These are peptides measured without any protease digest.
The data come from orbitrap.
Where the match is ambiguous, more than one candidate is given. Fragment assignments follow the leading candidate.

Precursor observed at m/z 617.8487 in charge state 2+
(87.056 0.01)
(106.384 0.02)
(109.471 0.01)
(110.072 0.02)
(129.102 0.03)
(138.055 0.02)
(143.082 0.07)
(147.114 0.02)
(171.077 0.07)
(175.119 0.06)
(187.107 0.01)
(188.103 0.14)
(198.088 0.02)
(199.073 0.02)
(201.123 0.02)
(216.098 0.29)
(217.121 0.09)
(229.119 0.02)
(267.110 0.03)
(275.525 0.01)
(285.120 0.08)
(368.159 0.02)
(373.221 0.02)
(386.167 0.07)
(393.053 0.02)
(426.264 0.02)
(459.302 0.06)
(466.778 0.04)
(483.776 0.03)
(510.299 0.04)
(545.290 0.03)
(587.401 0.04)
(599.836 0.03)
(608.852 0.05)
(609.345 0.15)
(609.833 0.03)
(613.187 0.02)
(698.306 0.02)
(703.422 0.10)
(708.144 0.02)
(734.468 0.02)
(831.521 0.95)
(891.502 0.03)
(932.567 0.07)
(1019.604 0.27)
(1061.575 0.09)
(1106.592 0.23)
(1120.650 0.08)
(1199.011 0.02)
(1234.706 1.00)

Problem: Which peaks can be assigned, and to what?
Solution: a1 (87.056), y1-H2O (129.102), y1 (147.114), a2 (188.103), b2-H2O (198.088), b2-NH3 (199.073), b2 (216.098), b3-H2O (285.120), PFK internal (373.221), b4-H2O (386.167), y4 (459.302), y9 2+ (510.299), y5 (587.401), parent-H2O 2+ (608.852), y6 (734.468), y7 (831.521), y8 (932.567), y9 (1019.604), y10 (1120.650)

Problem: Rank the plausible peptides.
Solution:
1) NTSTPFKGVRK 99%

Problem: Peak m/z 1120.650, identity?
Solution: m/z 1120.650 is due to y10, that is, the last 10 residues (TSTPFKGVRK), charge 1+.

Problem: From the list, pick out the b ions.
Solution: b2.

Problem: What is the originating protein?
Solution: Protein C1orf43 (C1orf43, Q9BWL3), residues 141 to 151.